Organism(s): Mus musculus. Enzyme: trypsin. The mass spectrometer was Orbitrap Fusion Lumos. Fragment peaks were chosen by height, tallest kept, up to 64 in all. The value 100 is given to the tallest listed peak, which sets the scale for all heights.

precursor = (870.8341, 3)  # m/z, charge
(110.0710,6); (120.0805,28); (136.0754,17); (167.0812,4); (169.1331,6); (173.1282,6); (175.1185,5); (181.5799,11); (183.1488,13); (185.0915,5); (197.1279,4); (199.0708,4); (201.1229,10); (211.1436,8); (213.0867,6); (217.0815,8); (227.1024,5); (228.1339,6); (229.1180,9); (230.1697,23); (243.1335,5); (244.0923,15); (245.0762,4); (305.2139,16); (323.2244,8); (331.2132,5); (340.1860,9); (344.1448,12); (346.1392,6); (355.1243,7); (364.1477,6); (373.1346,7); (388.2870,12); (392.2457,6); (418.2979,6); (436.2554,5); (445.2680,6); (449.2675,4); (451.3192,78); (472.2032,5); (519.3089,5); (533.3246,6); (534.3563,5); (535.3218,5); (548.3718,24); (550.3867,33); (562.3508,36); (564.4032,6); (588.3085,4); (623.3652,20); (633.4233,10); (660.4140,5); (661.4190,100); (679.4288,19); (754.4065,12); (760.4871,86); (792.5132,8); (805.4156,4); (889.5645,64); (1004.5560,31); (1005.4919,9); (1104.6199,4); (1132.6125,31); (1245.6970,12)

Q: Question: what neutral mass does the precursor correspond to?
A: That works out to 2609.480 Da: (m/z − 1.00728) × 3.

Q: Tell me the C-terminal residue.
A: Residue: lysine (K).

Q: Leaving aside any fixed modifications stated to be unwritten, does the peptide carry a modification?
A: Yes, modified as follows: a TMTpro tag on the N-terminus and a TMTpro tag on K18.

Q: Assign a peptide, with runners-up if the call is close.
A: [TMTpro]-SGLVVEDQLFDTLPLEVK[TMTpro] 0.99

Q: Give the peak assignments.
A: b4 = 661.4190; b5 = 760.4871; y1 = 451.3192; y5 = 889.5645; b3 = 562.3508; y2 = 550.3867; b7 = 1004.5560; b8 = 1132.6125; imm. F = 120.0805; y3 = 679.4288; whole tag = 305.2139; int. DQ = 244.0923; int. LP-CO = 183.1488; int. VED = 344.1448; b9 = 1245.6970; a4 = 633.4233; int. VE-CO = 201.1229; int. PLE = 340.1860; int. VE = 229.1180; int. LP = 211.1436; y4 = 792.5132; int. DT = 217.0815; int. EDQ = 373.1346; int. EDQ-H2O = 355.1243; b1 = 392.2457; int. FDT-H2O = 346.1392; int. FDT = 364.1477; a3 = 534.3563; int. VEDQ = 472.2032; int. LE = 243.1335; y3-H2O^2 = 331.2132; int. DT-H2O = 199.0708; int. ED = 245.0762; a8 = 1104.6199; b2 = 449.2675

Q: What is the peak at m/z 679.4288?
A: That's y3 at m/z 679.4288, in other words the last 3 residues (EVK), charge 1+.

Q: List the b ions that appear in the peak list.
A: b1, b2, b3, b4, b5, b7, b8 and b9.

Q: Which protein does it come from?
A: Volume-regulated anion channel subunit LRRC8D (Lrrc8d, Q8BGR2), residues 827 to 844.

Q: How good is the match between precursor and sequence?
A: The deviation from the calculated m/z of 870.8344 is -0.3 ppm.